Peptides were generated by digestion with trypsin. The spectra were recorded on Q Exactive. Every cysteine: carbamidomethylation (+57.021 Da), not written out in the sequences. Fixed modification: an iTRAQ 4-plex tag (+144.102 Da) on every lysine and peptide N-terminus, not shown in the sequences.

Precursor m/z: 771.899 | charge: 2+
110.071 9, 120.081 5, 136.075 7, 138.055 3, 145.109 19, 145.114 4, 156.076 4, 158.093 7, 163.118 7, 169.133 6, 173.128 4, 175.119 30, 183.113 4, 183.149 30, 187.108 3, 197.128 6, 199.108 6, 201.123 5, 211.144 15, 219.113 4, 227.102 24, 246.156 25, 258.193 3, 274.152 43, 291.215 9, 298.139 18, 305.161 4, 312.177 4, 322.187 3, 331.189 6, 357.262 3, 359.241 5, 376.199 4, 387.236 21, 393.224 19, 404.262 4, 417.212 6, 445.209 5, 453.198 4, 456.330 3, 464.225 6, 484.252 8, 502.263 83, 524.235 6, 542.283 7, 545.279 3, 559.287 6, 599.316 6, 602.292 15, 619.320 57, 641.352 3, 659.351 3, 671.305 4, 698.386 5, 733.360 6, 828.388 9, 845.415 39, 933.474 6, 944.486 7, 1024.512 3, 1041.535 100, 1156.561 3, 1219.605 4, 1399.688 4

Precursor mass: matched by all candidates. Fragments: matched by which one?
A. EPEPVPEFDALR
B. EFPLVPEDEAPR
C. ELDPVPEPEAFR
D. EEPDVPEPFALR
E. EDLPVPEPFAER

ELDPVPEPEAFR, listed as C.

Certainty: 99%
Fragment matches: 175.119 y1, 322.187 y2, 393.224 y3, 619.320 y5, 845.415 y7, 944.486 y8, 1041.535 y9, 1156.561 y10, 274.152 b1, 387.236 b2, 502.263 b3, 599.316 b4, 698.386 b5, 158.093 y1-NH3, 305.161 y2-NH3, 376.199 y3-NH3, 602.292 y5-NH3, 828.388 y7-NH3, 1024.512 y9-NH3, 484.252 b3-H2O, 246.156 a1, 359.241 a2, 169.133 int PV-CO, 197.128 int PV, 199.108 int PE-CO, 219.113 int AF, 227.102 int PE, 298.139 int PEA, 445.209 int PEAF, 453.198 int PEPE, 524.235 int PEPEA, 671.305 int PEPEAF, 120.081 imm. F, 145.109 intact tag